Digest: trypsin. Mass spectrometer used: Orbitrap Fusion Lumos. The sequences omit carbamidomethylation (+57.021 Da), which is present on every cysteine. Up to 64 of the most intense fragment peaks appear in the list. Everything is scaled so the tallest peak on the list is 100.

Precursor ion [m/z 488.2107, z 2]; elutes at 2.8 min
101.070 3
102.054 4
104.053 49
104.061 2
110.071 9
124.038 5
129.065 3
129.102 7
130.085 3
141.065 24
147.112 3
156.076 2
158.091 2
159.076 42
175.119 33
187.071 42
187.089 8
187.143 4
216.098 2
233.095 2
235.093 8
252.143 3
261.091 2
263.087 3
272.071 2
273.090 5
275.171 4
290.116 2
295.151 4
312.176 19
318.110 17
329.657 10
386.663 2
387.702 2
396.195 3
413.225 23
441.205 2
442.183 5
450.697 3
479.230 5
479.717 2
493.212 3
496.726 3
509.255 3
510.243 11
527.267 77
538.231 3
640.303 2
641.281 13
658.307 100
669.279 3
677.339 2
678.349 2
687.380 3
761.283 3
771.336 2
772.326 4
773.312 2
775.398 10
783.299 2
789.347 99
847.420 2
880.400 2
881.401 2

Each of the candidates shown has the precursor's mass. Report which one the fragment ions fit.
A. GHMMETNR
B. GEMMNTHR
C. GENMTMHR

B; GEMMNTHR.

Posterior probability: 0.99
Assignments: 102.054: immonium E | 104.053: immonium M | 110.071: immonium H | 158.091: y1-NH3 | 159.076: a2 | 175.119: y1 | 187.071: b2 | 216.098: internal NT | 233.095: internal EM-CO | 235.093: internal MM-CO | 261.091: internal EM | 263.087: internal MM | 290.116: a3 | 295.151: y2-NH3 | 312.176: y2 | 318.110: b3 | 329.657: y5 2+ | 386.663: y6-NH3 2+ | 396.195: y3-NH3 | 413.225: y3 | 450.697: y7-H2O 2+ | 509.255: y4-H2O | 510.243: y4-NH3 | 527.267: y4 | 640.303: y5-H2O | 641.281: y5-NH3 | 658.307: y5 | 771.336: y6-H2O | 772.326: y6-NH3 | 789.347: y6